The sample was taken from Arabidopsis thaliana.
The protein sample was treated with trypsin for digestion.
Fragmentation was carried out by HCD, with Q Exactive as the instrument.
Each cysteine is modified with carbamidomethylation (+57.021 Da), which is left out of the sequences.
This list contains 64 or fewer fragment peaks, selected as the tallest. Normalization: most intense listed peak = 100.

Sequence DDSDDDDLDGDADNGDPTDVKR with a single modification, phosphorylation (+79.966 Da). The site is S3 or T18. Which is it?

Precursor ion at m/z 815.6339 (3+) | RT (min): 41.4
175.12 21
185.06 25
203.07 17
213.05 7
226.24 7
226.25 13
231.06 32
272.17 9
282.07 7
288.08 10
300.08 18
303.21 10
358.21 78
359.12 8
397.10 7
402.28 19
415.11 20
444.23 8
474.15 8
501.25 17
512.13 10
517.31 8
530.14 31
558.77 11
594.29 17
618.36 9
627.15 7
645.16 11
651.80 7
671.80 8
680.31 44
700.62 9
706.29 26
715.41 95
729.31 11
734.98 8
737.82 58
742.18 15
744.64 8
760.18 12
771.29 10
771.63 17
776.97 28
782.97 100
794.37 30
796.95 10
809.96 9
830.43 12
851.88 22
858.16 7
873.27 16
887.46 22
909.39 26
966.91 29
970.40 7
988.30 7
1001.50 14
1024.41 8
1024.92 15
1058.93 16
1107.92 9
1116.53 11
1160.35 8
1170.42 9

Ion evidence (y6++ at 358.21, y6 at 715.41 and y14++ at 737.82) fits S3, not T18. Position of the modification: S3. Written out: DDS[+79.9663]DDDDLDGDADNGDPTDVKR.

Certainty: 0.99
Ion assignments: 175.12 (y1) | 203.07 (a2) | 213.05 (b2-H2O) | 231.06 (b2) | 288.08 (internal DGD) | 300.08 (b3-H3PO4) | 303.21 (y2) | 358.21 (y6++) | 359.12 (internal DGDA) | 402.28 (y3) | 415.11 (b4-H3PO4) | 444.23 (y8++) | 501.25 (y9++) | 517.31 (y4) | 530.14 (b5-H3PO4) | 558.77 (y10++) | 594.29 (y11++) | 618.36 (y5) | 645.16 (b6-H3PO4) | 651.80 (y12++) | 671.80 (y13-NH3++) | 680.31 (y13++) | 715.41 (y6) | 729.31 (y14-NH3++) | 737.82 (y14++) | 782.97 (precursor-H3PO4+++) | 794.37 (y15++) | 809.96 (precursor-NH3+++) | 830.43 (y7) | 851.88 (y16++) | 858.16 (b7) | 873.27 (b8-H3PO4) | 887.46 (y8) | 909.39 (y17++) | 966.91 (y18++) | 988.30 (b9-H3PO4) | 1001.50 (y9) | 1024.41 (y19++) | 1024.92 (y19++ isotope) | 1058.93 (y20-H3PO4++) | 1107.92 (y20++) | 1116.53 (y10) | 1160.35 (b11-H3PO4)